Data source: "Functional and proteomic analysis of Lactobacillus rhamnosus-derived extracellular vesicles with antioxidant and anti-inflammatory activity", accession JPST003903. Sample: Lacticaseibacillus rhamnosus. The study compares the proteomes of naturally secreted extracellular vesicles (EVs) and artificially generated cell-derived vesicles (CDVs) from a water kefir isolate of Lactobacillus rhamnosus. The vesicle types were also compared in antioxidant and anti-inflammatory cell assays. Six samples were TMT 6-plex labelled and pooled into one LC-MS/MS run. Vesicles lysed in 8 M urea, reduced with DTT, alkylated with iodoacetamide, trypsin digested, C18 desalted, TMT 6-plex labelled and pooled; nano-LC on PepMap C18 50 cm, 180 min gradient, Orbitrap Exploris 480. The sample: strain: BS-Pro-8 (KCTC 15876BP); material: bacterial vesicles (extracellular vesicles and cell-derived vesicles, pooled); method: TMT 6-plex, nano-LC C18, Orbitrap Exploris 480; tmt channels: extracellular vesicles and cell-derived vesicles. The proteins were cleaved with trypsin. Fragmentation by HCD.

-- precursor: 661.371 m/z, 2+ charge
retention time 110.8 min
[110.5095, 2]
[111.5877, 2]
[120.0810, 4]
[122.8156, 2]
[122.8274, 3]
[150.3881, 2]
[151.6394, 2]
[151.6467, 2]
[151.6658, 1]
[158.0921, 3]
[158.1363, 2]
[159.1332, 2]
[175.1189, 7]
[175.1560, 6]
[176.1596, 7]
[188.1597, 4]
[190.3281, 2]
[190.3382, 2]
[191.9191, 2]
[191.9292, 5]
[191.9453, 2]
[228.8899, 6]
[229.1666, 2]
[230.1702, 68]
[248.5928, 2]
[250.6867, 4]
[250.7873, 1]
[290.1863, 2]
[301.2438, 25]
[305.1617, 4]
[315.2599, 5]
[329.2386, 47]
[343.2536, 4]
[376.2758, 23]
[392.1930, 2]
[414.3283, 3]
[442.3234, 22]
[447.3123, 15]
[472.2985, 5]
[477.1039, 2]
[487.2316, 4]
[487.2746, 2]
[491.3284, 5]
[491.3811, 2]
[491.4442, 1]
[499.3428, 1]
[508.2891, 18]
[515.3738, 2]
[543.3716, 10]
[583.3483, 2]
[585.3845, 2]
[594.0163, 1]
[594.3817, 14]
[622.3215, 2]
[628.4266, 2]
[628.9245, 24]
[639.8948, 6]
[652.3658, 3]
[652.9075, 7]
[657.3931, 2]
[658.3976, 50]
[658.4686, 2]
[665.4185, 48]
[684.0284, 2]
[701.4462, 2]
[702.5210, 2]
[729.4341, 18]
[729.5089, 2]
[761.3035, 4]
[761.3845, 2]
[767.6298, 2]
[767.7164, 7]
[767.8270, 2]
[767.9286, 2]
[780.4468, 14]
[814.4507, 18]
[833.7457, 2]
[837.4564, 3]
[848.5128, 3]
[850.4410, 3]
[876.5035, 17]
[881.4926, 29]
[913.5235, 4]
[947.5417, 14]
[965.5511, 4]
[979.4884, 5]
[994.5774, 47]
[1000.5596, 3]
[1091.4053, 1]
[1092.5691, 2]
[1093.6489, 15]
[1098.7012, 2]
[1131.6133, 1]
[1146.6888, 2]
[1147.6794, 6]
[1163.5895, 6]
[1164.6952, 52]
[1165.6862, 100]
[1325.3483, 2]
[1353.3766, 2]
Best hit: [+229.1629]-IELNDVSFR
Probability correct: 90%
PTMs: a TMT 6/10/11-plex tag on the N-terminus
Calculated monoisotopic mass: 1320.7241 Da
Bond coverage: 7 of 8
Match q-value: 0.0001
Residues the ladder does not order: N4-D5
What each peak is: Imm-F (120.08), y1-NH3+ (158.09), y1+ (175.12), cleaved tag (230.17), y2-NH3+ (305.16), a1+ (315.26), b1+ (343.25), y3-NH3+ (392.19), b2+ (472.30), y4+ (508.29), b3+ (585.38), prec-H2O++ (652.37), b5+ (814.45), y7+ (850.44), b6+ (913.52), y8+ (979.49), b7+ (1000.56)
Likely interfering peptide: [+229.1629]-VLTDAFAK[+229.1629], charge 2, m/z 661.91; its peaks: y1+ (376.28), b2+ (442.32), y2+ (447.31), b3+ (543.37), y3+ (594.38), b4+ (658.40), y4+ (665.42), b5+ (729.43), y5+ (780.45), b6+ (876.50), y6+ (881.49), b7+ (947.54), y7+ (994.58)